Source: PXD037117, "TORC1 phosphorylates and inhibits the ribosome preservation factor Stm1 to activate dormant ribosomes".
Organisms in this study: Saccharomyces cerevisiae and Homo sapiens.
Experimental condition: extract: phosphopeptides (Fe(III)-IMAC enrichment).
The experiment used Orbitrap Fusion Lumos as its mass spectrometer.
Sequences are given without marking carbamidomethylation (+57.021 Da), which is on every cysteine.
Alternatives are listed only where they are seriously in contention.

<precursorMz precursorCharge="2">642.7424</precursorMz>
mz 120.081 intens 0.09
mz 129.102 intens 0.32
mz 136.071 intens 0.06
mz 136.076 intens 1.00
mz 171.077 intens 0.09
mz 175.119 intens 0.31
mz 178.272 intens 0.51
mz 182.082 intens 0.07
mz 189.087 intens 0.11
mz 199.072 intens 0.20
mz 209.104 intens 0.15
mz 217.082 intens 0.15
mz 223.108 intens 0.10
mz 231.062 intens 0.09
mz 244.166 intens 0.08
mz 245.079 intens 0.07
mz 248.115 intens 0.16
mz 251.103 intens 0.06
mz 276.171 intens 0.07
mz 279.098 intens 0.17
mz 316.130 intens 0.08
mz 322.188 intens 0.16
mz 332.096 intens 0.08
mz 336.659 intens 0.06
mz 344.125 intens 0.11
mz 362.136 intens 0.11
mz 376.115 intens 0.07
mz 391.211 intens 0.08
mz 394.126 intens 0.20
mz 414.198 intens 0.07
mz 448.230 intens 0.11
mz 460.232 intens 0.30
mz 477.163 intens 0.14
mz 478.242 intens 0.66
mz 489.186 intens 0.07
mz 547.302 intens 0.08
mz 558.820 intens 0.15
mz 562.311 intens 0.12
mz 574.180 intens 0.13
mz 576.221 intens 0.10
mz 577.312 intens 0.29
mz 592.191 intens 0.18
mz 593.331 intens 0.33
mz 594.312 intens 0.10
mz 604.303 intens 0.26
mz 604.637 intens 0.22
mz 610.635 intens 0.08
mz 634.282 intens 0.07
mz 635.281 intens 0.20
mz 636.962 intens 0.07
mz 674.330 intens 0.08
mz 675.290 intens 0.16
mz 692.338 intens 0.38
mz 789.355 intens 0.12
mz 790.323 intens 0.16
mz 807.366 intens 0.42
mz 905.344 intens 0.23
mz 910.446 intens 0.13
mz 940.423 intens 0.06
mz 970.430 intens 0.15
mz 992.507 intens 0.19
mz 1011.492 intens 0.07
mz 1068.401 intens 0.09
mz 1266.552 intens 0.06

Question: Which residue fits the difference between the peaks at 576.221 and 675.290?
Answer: The separation is 99.069, consistent with valine (V) at residue mass 99.068.

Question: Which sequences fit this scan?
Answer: ESYDDVSS[Phospho]FR (98%)

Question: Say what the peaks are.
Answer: 120.08 (Imm-F) | 136.08 (Imm-Y) | 175.12 (y1) | 189.09 (a2) | 199.07 (b2-H2O) | 217.08 (b2) | 223.11 (internal SY-CO) | 231.06 (internal DD) | 251.10 (internal SY) | 279.10 (internal YD) | 322.19 (y2) | 362.14 (b3-H2O) | 391.21 (y3-H3PO4) | 394.13 (internal YDD) | 477.16 (b4-H2O) | 478.24 (y4-H3PO4) | 489.19 (y3) | 576.22 (y4) | 577.31 (y5-H3PO4) | 592.19 (b5-H2O) | 675.29 (y5) | 692.34 (y6-H3PO4) | 790.32 (y6) | 807.37 (y7-H3PO4) | 905.34 (y7) | 970.43 (y8-H3PO4) | 1068.40 (y8)

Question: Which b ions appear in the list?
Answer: b2.

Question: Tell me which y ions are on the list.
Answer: y1, y2, y3, y4, y5, y6, y7 and y8.

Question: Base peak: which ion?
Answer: The identity of the m/z 136.076 peak is Imm-Y: the immonium ion of tyrosine.